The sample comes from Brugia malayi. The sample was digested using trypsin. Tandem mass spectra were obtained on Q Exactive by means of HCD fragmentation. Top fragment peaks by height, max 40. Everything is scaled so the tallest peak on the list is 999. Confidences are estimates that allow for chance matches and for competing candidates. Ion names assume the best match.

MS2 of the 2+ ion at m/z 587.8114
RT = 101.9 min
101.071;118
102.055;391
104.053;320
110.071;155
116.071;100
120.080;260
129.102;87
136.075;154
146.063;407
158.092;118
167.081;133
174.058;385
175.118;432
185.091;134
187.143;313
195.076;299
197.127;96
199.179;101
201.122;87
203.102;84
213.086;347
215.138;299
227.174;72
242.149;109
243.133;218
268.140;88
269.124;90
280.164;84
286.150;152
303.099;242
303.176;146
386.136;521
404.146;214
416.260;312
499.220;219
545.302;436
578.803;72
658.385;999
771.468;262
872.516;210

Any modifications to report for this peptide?
Yes, this peptide carries acetylation on the N-terminus.

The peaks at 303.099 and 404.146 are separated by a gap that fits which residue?
Measured gap 101.047 versus residue mass 101.048: a match to threonine (T).

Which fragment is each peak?
101.071  Q immonium
102.055  E immonium
104.053  M immonium
146.063  a1
158.092  y1-17
174.058  b1
175.118  y1
187.143  int. TI-28
197.127  int. TI-18
199.179  int. IL-28
215.138  int. TI
227.174  int. IL
242.149  int. IQ
243.133  int. LE
286.150  y2-17
303.099  b2
303.176  y2
386.136  b3-18
404.146  b3
416.260  y3
499.220  b4-18
545.302  y4
578.803  parent-18^2
658.385  y5
771.468  y6
872.516  y7

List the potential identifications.
[+42.0106]-METILEIQR
Assignment confidence: confident

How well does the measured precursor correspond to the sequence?
We calculate m/z 587.8105, so the error is +1.6 ppm.